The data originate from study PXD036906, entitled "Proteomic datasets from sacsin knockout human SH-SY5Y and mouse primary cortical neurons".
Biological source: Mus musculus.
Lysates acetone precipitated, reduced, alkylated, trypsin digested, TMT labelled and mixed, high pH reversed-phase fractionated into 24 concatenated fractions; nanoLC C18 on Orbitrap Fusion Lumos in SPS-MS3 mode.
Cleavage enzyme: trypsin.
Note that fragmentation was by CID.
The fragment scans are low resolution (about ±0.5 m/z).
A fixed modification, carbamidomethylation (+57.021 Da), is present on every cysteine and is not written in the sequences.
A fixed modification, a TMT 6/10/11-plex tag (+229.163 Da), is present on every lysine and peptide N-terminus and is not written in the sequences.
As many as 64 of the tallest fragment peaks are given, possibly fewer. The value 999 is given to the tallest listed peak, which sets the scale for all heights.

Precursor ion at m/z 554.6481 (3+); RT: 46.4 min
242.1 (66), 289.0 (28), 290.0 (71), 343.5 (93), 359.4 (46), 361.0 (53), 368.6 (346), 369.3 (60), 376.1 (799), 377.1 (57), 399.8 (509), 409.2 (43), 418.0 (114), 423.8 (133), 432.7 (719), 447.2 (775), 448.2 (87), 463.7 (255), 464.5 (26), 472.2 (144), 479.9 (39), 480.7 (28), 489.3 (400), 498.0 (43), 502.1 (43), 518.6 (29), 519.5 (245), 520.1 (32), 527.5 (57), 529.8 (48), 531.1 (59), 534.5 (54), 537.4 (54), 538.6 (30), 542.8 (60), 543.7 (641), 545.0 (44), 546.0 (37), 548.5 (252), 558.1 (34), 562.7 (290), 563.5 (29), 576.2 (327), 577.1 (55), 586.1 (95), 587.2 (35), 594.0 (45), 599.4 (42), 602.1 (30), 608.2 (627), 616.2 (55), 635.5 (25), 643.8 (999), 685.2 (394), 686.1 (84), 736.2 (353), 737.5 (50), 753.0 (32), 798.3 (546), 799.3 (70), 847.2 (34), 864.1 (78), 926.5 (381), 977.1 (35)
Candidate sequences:
1. ENIVIQCEAK (very high)
Formula: C66[13C]8H126N16[15N]2O22S | Mass error: +0.1 ppm | Share of listed intensity explained: 79% | Taxon: Mus musculus | Neutral mass: 1660.922 Da
Peak labels: 643.8 -> b9^2+, 376.1 -> y1, 447.2 -> y2, 432.7 -> y5^2+, 543.7 -> b7^2+, 608.2 -> b8^2+, 798.3 -> b5, 399.8 -> b5^2+, 489.3 -> y6^2+, 685.2 -> b4, 926.5 -> b6, 736.2 -> y4, 368.6 -> y4^2+, 576.2 -> y3, 463.7 -> b6^2+, 548.5 -> parent-18^3+, 423.8 -> y5-18^2+, 586.1 -> b3, 448.2 -> y2 iso1, 686.1 -> b4 iso1, 799.3 -> b5 iso1, 377.1 -> y1 iso1, 577.1 -> y3 iso1, 587.2 -> b3 iso1